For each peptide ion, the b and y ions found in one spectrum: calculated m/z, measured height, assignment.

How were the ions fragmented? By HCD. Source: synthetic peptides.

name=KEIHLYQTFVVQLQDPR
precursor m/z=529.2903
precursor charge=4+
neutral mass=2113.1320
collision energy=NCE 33
peak	MZ	Intensity	annotation
1	175.119	13	y1
2	272.172	100	y2
3	371.229	2	b3
4	387.199	1	y3
5	392.721	1	b6²⁺
6	456.751	5	b7²⁺
7	507.274	20	b8²⁺
8	508.288	6	b4
9	515.257	14	y4
10	580.809	20	b9²⁺
11	621.372	5	b5
12	628.341	21	y5
13	630.343	15	b10²⁺
14	679.877	4	b11²⁺
15	756.400	12	y6
16	784.435	1	b6
17	855.468	5	y7
18	1013.541	5	b8
19	1160.610	6	b9
20	1259.678	3	b10

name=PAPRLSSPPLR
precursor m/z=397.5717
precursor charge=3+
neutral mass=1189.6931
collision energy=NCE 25
peak	MZ	Intensity	annotation
1	169.097	9	b2
2	175.119	2	y1
3	193.132	1	y3²⁺
4	211.629	1	b4²⁺
5	241.658	4	y4²⁺
6	268.171	1	b5²⁺
7	285.174	1	y5²⁺
8	288.203	1	y2
9	311.687	1	b6²⁺
10	355.203	2	b7²⁺
11	385.256	4	y3
12	403.730	1	b8²⁺
13	422.251	1	b4
14	452.256	1	b9²⁺
15	463.283	1	y8²⁺
16	482.309	4	y4
17	508.798	1	b10²⁺
18	511.809	100	y9²⁺
19	535.335	1	b5
20	547.327	39	y10²⁺
21	569.341	1	y5
22	622.367	1	b6
23	656.373	1	y6
24	709.399	2	b7
25	769.457	1	y7

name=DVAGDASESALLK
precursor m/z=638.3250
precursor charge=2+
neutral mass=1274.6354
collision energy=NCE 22
peak	MZ	Intensity	annotation
1	147.113	10	y1
2	215.103	100	b2
3	260.197	9	y2
4	286.140	39	b3
5	343.161	11	b4
6	373.281	5	y3
7	409.735	1	y8²⁺
8	444.318	4	y4
9	458.188	13	b5
10	467.248	2	y9²⁺
11	495.759	2	y10²⁺
12	529.225	13	b6
13	531.277	81	y11²⁺
14	531.350	7	y5
15	580.812	3	y12²⁺
16	616.257	4	b7
17	660.393	12	y6
18	745.300	1	b8
19	747.425	35	y7
20	818.462	28	y8
21	832.332	1	b9
22	903.369	1	b10
23	933.489	17	y9
24	990.510	58	y10
25	1016.453	3	b11
26	1061.547	78	y11
27	1129.537	3	b12

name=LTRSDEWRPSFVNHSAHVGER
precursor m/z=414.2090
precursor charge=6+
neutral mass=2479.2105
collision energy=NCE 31
peak	MZ	Intensity	annotation
1	175.119	22	y1
2	186.124	1	b3²⁺
3	215.139	2	b2
4	230.629	8	y4²⁺
5	298.151	12	y8³⁺
6	299.159	17	y5²⁺
7	304.162	6	y2
8	334.677	6	y6²⁺
9	336.165	3	y9³⁺
10	361.183	100	y3
11	369.188	3	y10³⁺
12	378.193	21	y7²⁺
13	446.723	22	y8²⁺
14	447.222	11	y12³⁺
15	460.251	40	y4
16	479.573	2	y13³⁺
17	503.744	14	y9²⁺
18	553.279	4	y10²⁺
19	573.299	3	b5
20	575.953	3	b14³⁺
21	593.633	2	y15³⁺
22	597.310	11	y5
23	614.807	3	b10²⁺
24	636.647	4	y16³⁺
25	668.347	15	y6
26	670.329	3	y12²⁺
27	674.329	7	b17³⁺
28	688.341	4	b11²⁺
29	755.379	16	y7
30	794.897	3	b13²⁺
31	892.438	2	y8

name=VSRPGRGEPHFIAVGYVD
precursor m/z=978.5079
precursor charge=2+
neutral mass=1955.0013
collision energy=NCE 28
peak	MZ	Intensity	annotation
1	343.209	30	b3
2	610.818	16	b11²⁺
3	653.384	13	b6
4	667.360	20	b12²⁺
5	702.878	26	b13²⁺
6	736.388	14	y7
7	752.413	30	b14²⁺
8	780.923	19	b15²⁺
9	839.448	51	b8
10	862.455	41	b16²⁺
11	885.458	12	y16²⁺
12	911.989	100	b17²⁺
13	1117.568	31	y10
14	1613.807	13	y15

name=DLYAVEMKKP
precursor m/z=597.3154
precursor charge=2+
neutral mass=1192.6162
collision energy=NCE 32
peak	MZ	Intensity	annotation
1	116.071	100	y1
2	229.118	54	b2
3	244.166	18	y2
4	366.210	4	y6²⁺
5	372.261	3	y3
6	392.182	30	b3
7	401.728	3	y7²⁺
8	463.219	28	b4
9	483.260	25	y8²⁺
10	503.301	5	y4
11	539.784	10	b9²⁺
12	562.287	8	b5
13	632.344	14	y5
14	731.412	15	y6
15	802.449	21	y7
16	965.512	16	y8
17	1078.560	11	b9

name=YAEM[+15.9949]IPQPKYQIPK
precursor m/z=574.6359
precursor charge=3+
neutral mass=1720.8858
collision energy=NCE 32
peak	MZ	Intensity	annotation
1	147.113	17	y1
2	235.108	42	b2
3	244.166	100	y2
4	357.250	6	y3
5	364.150	9	b3
6	437.263	9	y7²⁺
7	485.308	2	y4
8	511.186	11	b4
9	549.819	60	y9²⁺
10	606.361	16	y10²⁺
11	624.270	7	b5
12	648.372	15	y5
13	679.879	13	y11²⁺
14	744.400	18	y12²⁺
15	776.466	4	y6
16	779.919	21	y13²⁺
17	873.519	60	y7
18	1098.631	57	y9
19	1211.715	3	y10

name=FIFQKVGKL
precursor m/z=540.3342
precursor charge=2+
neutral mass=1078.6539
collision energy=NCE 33
peak	MZ	Intensity	annotation
1	132.102	16	y1
2	260.197	7	y2
3	261.160	35	b2
4	317.218	8	y3
5	382.229	4	b6²⁺
6	408.228	3	b3
7	410.258	27	y7²⁺
8	416.287	11	y4
9	466.800	8	y8²⁺
10	544.382	25	y5
11	672.440	18	y6
12	819.509	100	y7
13	932.593	6	y8

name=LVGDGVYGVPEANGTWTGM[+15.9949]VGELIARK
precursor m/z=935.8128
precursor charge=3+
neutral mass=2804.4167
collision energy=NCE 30
peak	MZ	Intensity	annotation
1	147.113	4	y1
2	213.160	16	b2
3	270.181	8	b3
4	303.214	2	y2
5	374.251	7	y3
6	385.208	8	b4
7	442.230	8	b5
8	487.335	5	y4
9	541.298	7	b6
10	600.419	4	y5
11	688.871	2	y12²⁺
12	704.361	3	b7
13	729.462	1	y6
14	761.383	7	b8
15	767.906	2	y14²⁺
16	786.483	15	y7
17	824.927	4	y15²⁺
18	860.446	15	y16²⁺
19	860.451	15	b9
20	885.552	4	y8
21	924.967	2	y17²⁺
22	973.494	100	y18²⁺
23	1023.028	6	y19²⁺
24	1032.587	1	y9
25	1051.539	21	y20²⁺
26	1089.609	13	y10
27	1133.070	30	y21²⁺
28	1182.604	2	y22²⁺
29	1190.656	10	y11
30	1211.115	4	y23²⁺
31	1297.139	7	y25²⁺
32	1346.674	2	y26²⁺
33	1376.735	7	y12
34	1477.783	3	y13

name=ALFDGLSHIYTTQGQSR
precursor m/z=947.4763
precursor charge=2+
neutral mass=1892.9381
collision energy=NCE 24
peak	MZ	Intensity	annotation
1	504.245	15	b5
2	595.799	19	y10²⁺
3	617.329	19	b6
4	676.337	22	y6
5	724.364	72	b13²⁺
6	724.368	72	y13²⁺
7	777.385	26	y7
8	841.420	28	b8
9	855.416	30	y15²⁺
10	940.448	100	y8
11	954.504	43	b9
12	1053.532	53	y9
13	1190.591	27	y10
14	1277.623	41	y11

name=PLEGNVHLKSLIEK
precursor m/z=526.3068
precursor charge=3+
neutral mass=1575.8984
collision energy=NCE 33
peak	MZ	Intensity	annotation
1	147.113	37	y1
2	211.144	39	b2
3	276.155	28	y2
4	340.187	10	b3
5	374.193	17	b7²⁺
6	389.239	10	y3
7	397.208	1	b4
8	415.771	2	y7²⁺
9	430.735	2	b8²⁺
10	484.300	19	y8²⁺
11	494.782	3	b9²⁺
12	502.324	4	y4
13	511.251	6	b5
14	533.835	6	y9²⁺
15	538.298	7	b10²⁺
16	589.356	20	y5
17	590.856	5	y10²⁺
18	594.840	7	b11²⁺
19	610.320	15	b6
20	619.367	39	y11²⁺
21	683.888	100	y12²⁺
22	715.904	3	b13²⁺
23	717.451	24	y6
24	740.430	81	y13²⁺
25	747.378	6	b7
26	830.535	22	y7
27	860.462	3	b8
28	967.594	16	y8
29	988.557	1	b9
30	1066.662	2	y9
31	1075.589	1	b10
32	1180.705	1	y10
33	1188.674	1	b11
34	1237.726	2	y11

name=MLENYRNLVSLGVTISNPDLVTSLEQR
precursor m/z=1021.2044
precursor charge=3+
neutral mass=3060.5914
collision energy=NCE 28
peak	MZ	Intensity	annotation
1	175.119	7	y1
2	245.132	6	b2
3	303.178	12	y2
4	374.174	2	b3
5	432.220	6	y3
6	461.216	2	b7²⁺
7	488.217	2	b4
8	517.758	4	b8²⁺
9	545.304	6	y4
10	567.292	6	b9²⁺
11	579.312	13	y10²⁺
12	610.808	9	b10²⁺
13	632.336	17	y5
14	636.333	2	y11²⁺
15	651.281	2	b5
16	667.350	2	b11²⁺
17	695.861	19	b12²⁺
18	733.384	38	y6
19	736.391	3	y13²⁺
20	745.395	3	b13²⁺
21	786.915	13	y14²⁺
22	795.919	11	b14²⁺
23	807.382	4	b6
24	832.452	21	y7
25	921.425	4	b7
26	945.536	21	y8
27	1001.525	2	b18²⁺
28	1034.509	11	b8
29	1060.563	10	y9
30	1115.580	2	b20²⁺
31	1133.577	37	b9
32	1157.616	100	y10
33	1220.609	14	b10
34	1271.659	25	y11
35	1315.697	3	b24²⁺
36	1333.693	15	b11
37	1358.691	44	y12
38	1390.715	12	b12
39	1471.775	12	y13
40	1489.783	13	b13
41	1572.823	13	y14
42	1590.831	5	b14
43	1703.915	3	b15
44	1728.913	2	y16
45	1904.990	3	b17